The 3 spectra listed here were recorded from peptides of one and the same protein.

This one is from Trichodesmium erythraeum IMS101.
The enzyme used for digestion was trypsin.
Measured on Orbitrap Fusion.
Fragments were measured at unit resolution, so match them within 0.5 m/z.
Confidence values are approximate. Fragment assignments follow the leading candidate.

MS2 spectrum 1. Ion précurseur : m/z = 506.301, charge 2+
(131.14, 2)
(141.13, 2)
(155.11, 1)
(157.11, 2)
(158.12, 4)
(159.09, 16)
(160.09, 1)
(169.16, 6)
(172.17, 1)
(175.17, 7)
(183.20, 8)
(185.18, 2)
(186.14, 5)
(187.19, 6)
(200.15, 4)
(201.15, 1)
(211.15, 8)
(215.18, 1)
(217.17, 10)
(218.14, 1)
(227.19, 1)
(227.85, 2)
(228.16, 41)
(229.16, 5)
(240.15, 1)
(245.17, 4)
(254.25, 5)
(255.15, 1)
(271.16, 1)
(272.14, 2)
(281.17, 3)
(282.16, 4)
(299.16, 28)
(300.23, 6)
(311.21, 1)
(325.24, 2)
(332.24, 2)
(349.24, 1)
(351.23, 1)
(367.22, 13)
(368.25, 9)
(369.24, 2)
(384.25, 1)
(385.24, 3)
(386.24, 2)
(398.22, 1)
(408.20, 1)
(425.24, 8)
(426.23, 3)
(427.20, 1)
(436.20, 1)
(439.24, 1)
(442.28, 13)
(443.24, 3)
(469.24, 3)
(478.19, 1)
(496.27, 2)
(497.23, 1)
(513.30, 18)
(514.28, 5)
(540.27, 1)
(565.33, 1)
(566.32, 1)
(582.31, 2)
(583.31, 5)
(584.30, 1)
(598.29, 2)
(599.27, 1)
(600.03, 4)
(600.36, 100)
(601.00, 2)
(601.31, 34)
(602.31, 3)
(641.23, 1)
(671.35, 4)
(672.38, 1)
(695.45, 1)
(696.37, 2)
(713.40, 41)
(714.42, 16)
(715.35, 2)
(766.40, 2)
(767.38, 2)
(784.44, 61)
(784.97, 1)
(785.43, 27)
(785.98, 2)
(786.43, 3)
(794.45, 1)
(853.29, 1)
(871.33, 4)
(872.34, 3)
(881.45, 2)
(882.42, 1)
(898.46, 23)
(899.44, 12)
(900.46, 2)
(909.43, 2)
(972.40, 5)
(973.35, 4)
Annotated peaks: 175.17 [y1], 385.24 [y3], 442.28 [y4], 513.30 [y5], 600.36 [y6], 713.40 [y7], 784.44 [y8], 898.46 [y9], 228.16 [b2], 299.16 [b3], 157.11 [y1-H2O], 158.12 [y1-NH3], 367.22 [y3-H2O], 425.24 [y4-NH3], 496.27 [y5-NH3], 582.31 [y6-H2O], 583.31 [y6-NH3], 767.38 [y8-NH3], 881.45 [y9-NH3], 211.15 [b2-NH3], 281.17 [b3-H2O], 282.16 [b3-NH3], 200.15 [a2], 426.23 [y4-NH3 isotope], 443.24 [y4 isotope], 514.28 [y5 isotope], 584.30 [y6-NH3 isotope], 714.42 [y7 isotope], 882.42 [y9-NH3 isotope], 899.44 [y9 isotope]
Proposed peptide: INAISAGPIR (99%)

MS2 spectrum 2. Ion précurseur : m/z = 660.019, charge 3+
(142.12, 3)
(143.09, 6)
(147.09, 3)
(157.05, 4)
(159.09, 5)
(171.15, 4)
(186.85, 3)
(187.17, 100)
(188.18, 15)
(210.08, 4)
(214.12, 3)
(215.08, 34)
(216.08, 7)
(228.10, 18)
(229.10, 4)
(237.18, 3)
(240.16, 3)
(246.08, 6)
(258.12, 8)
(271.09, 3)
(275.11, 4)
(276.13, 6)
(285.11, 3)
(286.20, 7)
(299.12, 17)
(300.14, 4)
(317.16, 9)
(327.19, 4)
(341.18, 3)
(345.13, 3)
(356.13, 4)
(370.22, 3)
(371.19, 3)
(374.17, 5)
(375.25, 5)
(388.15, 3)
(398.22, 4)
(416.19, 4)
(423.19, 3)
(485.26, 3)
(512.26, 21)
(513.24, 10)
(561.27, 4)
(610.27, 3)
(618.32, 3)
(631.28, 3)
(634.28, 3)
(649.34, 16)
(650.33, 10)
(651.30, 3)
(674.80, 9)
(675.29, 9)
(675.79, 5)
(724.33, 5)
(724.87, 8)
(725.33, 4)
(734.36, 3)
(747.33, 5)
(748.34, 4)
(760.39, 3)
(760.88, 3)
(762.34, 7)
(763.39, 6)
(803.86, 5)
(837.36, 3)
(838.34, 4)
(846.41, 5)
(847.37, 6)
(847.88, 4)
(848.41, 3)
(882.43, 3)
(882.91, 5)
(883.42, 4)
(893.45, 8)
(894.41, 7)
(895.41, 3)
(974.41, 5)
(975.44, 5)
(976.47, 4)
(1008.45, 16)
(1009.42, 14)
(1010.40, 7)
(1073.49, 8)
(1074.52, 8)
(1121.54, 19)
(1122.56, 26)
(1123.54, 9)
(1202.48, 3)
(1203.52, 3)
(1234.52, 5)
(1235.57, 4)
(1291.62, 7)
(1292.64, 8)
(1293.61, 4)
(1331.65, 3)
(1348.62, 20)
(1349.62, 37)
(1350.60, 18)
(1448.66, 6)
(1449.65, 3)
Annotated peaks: 147.09 [y1], 276.13 [y2], 512.26 [y4], 649.34 [y5], 762.34 [y6], 893.45 [y7], 1008.45 [y8], 1121.54 [y9], 561.27 [y9++], 1291.62 [y11], 1348.62 [y12], 674.80 [y12++], 724.33 [y13++], 882.43 [y17++], 215.08 [b2], 286.20 [b3], 631.28 [y5-H2O], 187.17 [a2]
Proposed peptide: TLASSAVGGILDMIHHVEK (99%)

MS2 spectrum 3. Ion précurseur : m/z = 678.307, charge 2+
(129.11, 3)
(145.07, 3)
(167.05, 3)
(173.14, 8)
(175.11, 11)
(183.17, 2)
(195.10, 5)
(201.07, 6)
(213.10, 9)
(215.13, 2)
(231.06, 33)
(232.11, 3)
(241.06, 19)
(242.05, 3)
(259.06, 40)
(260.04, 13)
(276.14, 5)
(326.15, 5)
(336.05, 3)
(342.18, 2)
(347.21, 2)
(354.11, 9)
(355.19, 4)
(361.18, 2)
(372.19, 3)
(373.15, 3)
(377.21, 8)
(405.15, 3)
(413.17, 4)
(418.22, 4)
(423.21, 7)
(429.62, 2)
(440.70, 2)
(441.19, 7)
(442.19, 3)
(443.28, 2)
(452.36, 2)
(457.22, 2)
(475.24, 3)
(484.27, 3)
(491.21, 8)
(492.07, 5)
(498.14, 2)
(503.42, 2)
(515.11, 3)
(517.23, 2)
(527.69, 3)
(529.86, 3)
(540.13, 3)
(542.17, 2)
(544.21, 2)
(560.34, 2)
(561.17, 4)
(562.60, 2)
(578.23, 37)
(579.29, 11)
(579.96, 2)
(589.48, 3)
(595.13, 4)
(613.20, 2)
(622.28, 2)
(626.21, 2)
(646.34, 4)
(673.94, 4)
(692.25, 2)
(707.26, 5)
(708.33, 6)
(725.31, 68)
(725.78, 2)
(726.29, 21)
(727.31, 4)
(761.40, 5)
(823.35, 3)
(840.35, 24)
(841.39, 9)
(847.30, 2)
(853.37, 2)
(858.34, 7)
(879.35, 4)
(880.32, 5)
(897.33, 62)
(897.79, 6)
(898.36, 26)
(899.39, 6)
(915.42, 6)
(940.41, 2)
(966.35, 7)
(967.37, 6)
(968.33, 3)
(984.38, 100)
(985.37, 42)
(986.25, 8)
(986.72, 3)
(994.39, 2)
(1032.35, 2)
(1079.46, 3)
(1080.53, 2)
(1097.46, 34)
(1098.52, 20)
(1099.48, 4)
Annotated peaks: 175.11 [y1], 276.14 [y2], 377.21 [y3], 491.21 [y4], 578.23 [y5], 725.31 [y6], 840.35 [y7], 897.33 [y8], 984.38 [y9], 1097.46 [y10], 259.06 [b2], 372.19 [b3], 708.33 [y6-NH3], 823.35 [y7-NH3], 879.35 [y8-H2O], 880.32 [y8-NH3], 966.35 [y9-H2O], 1079.46 [y10-H2O], 241.06 [b2-H2O], 354.11 [b3-H2O], 441.19 [b4-H2O], 498.14 [b5-H2O], 613.20 [b6-H2O], 847.30 [b8-H2O], 231.06 [a2], 442.19 [b4-H2O isotope], 579.29 [y5 isotope], 841.39 [y7 isotope], 985.37 [y9 isotope], 1098.52 [y10 isotope]
Proposed peptide: EELSGDFSNTTR (99%)

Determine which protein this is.
Enoyl-[acyl-carrier-protein] reductase [NADH] (fabI, Q93DR0).

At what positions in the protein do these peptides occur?
EELSGDFSNTTR (101-112), INAISAGPIR (186-195), TLASSAVGGILDMIHHVEK (196-214).

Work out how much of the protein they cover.
The peptides include 41 of the 258 residues of the protein (16%).